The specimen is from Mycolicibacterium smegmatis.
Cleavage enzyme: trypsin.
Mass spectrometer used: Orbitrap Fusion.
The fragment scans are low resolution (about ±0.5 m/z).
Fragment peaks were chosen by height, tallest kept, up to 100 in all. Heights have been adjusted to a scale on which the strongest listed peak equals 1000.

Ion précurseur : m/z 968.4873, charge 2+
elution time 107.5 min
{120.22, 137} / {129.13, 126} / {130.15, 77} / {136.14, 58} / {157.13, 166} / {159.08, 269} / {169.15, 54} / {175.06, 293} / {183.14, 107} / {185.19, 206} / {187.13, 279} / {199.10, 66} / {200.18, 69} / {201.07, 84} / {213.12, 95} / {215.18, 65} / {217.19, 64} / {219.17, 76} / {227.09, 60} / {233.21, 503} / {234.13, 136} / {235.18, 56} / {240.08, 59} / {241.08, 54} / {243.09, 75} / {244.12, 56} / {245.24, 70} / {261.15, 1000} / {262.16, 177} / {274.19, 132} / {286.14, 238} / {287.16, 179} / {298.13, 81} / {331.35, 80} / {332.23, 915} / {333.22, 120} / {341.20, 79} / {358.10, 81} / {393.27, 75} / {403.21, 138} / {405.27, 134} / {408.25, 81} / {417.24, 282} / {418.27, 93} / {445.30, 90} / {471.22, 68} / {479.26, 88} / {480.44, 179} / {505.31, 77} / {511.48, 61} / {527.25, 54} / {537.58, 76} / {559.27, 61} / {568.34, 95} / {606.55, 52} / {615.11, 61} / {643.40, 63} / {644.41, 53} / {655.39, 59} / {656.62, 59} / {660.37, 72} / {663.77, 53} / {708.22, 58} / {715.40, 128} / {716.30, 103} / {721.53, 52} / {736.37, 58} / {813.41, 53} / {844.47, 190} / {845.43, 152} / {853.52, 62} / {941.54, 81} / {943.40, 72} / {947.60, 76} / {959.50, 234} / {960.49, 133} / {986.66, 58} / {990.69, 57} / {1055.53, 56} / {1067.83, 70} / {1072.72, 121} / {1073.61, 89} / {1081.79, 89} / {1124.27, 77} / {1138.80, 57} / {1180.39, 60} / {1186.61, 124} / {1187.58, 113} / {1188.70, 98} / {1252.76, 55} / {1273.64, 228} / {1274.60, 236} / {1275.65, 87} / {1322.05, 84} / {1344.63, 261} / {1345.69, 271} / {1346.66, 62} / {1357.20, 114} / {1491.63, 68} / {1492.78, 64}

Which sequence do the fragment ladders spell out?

A neutral mass of 1934.960 Da follows from the precursor at m/z 968.4873 with charge 2+.

We read the y series from the C-terminus, starting from water plus a proton (19.018):
y1 175.06: +156.04 = R
y2 274.19: +99.13 = V
y3 405.27: +131.08 = M
y4 568.34: +163.07 = Y
y5 715.40: +147.06 = F
y6 844.47: +129.07 = E
y7 959.50: +115.03 = D
y9 1186.61: +227.11 = maybe A + R, or K/Q + V, or L/I + N; order not shown
y10 1273.64: +87.03 = S
y11 1344.63: +70.99 = A
Delta mass, final y ion to intact peptide (MH+): 591.34 = a stretch of undetermined residues

From a start of one proton (1.007), the b ions read from the N-terminal end:
b2 261.15: +260.14 = maybe E + M, or F + L/I, or L/I + M(+15.99), or P + Y; order not shown
b3 332.23: +71.08 = A
b4 445.30: +113.07 = L/I

Given the precursor mass, the b ion at 445.30 and the y ion at 1344.63 break bonds that are 147.04 apart: F

That gives [260.14 Da]ALFAS[227.11 Da]DEFYMVR; these steps do not settle the rest. L is written for L/I.

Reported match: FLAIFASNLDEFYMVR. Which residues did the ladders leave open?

260.14: FL, 260.152 by calculation
227.11: NL, 227.127 by calculation
The whole peptide comes to 1934.960 Da, against 1934.960 measured.

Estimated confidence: 99%
Ions assigned: 136.14 [imm. Y], 157.13 [y1-H2O], 175.06 [y1], 233.21 [a2], 243.09 [b2-H2O], 261.15 [b2], 274.19 [y2], 332.23 [b3], 405.27 [y3], 417.24 [a4], 445.30 [b4], 568.34 [y4], 715.40 [y5], 844.47 [y6], 941.54 [y7-H2O], 959.50 [y7], 960.49 [y7 isotope], 1055.53 [y8-NH3], 1186.61 [y9], 1187.58 [y9 isotope], 1273.64 [y10], 1344.63 [y11], 1345.69 [y11 isotope]